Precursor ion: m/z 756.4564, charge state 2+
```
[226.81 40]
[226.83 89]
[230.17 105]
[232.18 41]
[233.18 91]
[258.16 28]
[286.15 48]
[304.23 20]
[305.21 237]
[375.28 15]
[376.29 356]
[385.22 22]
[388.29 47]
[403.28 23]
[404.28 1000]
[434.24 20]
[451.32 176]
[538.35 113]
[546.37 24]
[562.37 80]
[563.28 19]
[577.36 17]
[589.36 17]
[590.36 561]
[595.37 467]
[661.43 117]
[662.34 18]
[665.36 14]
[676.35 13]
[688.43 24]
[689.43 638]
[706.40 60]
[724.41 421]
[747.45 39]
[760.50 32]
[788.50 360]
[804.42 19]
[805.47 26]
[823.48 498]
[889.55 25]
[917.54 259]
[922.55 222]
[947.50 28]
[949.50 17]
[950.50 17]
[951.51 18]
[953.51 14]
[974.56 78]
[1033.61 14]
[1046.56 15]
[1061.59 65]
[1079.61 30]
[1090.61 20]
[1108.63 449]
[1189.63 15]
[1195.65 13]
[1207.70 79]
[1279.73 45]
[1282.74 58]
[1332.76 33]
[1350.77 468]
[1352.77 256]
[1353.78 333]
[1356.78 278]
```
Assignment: [+304.2071]-VWVVEGSK[+304.2071], 99%
Mods: a TMTpro tag on the N-terminus and a TMTpro tag on K8
Calculated mass: 1510.9005 Da
Precursor error: -1.5 ppm
Share of listed intensity explained: 73%
Bond coverage: 7 of 7
Observed mass: 1510.898 Da
Residues whose order the peaks leave open: none
Assignments: 404.28 is b1, 689.43 is b3, 590.36 is b2, 823.48 is y5, 595.37 is y3, 1108.63 is y7, 724.41 is y4, 788.50 is b4, 376.29 is a1, 917.54 is b5, 305.21 is whole tag, 922.55 is y6, 451.32 is y1, 661.43 is a3, 538.35 is y2, 562.37 is a2, 974.56 is b6, 1061.59 is b7, 706.40 is y4-H2O, 286.15 is WV internal, 747.45 is precursor-H2O++, 760.50 is a4, 258.16 is WV-CO internal, 805.47 is y5-H2O, 889.55 is a5, 385.22 is WVV internal, 1090.61 is y7-H2O, 577.36 is y3-H2O

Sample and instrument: For digestion, trypsin was used. Instrument: Orbitrap Fusion Lumos.